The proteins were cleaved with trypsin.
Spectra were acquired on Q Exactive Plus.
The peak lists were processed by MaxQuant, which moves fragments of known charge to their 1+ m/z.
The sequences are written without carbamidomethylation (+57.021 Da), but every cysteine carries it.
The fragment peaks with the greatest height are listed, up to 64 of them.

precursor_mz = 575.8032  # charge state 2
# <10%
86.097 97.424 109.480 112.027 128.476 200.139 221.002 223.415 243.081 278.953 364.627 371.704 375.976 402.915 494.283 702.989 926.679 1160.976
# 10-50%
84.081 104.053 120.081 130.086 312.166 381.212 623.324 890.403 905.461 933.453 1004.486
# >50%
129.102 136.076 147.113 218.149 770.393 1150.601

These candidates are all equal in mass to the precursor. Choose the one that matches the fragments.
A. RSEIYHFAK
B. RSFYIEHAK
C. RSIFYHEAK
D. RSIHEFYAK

Answer: D
Count the b and y ions that match: 4 for A, 4 for B, 4 for C and 9 for D.

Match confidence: 99%
Matched peaks:
84.081: imm. K-NH3
86.097: imm. L/I
120.081: imm. F
129.102: y1-H2O
130.086: y1-NH3
136.076: imm. Y
147.113: y1
200.139: y2-H2O
218.149: y2
312.166: b5(2+)
381.212: y3
494.283: b4
623.324: b5
770.393: b6
905.461: a7
933.453: b7
1004.486: b8
1150.601: precursor